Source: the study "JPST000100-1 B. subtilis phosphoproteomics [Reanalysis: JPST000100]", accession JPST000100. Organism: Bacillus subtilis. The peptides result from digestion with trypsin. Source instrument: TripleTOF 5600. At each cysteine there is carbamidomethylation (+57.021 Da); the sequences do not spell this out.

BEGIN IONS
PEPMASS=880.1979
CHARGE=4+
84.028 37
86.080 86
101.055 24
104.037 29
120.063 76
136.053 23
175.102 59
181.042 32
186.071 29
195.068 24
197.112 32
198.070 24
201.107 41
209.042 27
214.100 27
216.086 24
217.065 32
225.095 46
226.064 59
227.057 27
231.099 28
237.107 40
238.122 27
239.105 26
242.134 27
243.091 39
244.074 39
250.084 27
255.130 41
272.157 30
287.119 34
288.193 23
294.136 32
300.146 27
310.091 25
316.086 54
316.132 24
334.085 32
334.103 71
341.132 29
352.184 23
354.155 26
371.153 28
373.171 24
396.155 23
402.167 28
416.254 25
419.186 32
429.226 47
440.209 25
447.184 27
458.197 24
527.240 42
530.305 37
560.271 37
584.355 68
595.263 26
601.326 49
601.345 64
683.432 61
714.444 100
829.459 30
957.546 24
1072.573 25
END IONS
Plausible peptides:
1. MSDLLQDVNQQLDQTANTLESTDQDIANQIR - toss-up
Assigned peaks: 334.10 is b3 | 601.35 is y5 | 560.27 is b5 | 530.31 is y4 | 829.46 is y7 | 447.18 is b4 | 416.25 is y3